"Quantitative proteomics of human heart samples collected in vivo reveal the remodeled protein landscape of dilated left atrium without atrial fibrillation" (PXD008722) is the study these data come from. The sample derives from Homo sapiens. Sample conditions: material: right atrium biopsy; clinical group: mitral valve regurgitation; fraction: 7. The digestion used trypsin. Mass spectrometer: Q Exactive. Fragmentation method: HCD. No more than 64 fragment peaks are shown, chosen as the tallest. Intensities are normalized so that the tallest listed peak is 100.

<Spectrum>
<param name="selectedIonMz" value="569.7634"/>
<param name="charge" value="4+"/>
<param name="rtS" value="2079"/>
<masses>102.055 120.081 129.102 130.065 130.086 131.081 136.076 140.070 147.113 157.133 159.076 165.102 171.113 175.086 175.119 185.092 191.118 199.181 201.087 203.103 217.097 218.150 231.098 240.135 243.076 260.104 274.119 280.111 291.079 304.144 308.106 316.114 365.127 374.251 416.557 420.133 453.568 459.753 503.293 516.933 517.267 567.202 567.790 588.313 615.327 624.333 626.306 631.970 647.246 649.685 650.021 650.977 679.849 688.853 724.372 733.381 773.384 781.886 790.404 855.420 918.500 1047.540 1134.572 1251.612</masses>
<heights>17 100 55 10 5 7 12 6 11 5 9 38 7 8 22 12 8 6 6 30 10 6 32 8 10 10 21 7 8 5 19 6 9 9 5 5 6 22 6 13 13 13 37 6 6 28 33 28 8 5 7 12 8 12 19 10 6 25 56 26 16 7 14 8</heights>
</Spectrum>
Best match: FC(+57.02)GW(+15.99)FDAELSEKGTEEAKR (confidence 90%)
Modifications: carbamidomethylation on C2 and oxidation on W4 | Calculated mass: 2275.0215 Da | Error: +1.3 ppm | Share of listed intensity explained: 61% | Bond coverage: 15 of 18 | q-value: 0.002 | Observed mass: 2275.024 Da | Residues the ladder does not order: F1-C2, T14-E15, A17-K18
Assignments:
102.055	imm. E
120.081	imm. F
131.081	internal GT-CO
159.076	internal GT
175.119	y1
201.087	internal AE
203.103	internal TE-CO
231.098	internal TE
260.104	internal GW(+15.99)
280.111	a2
308.106	b2
316.114	internal DAE
365.127	b3
374.251	y3
416.557	y11 3+
420.133	internal C(+57.02)GW(+15.99)
459.753	y8 2+
503.293	y4
567.202	b4
567.790	y10 2+
615.327	y11-H2O 2+
624.333	y11 2+
679.849	y12-H2O 2+
688.853	y12 2+
724.372	y13 2+
733.381	y6
773.384	y7-NH3
781.886	y14 2+
790.404	y7
855.420	y15 2+
918.500	y8
1047.540	y9
1134.572	y10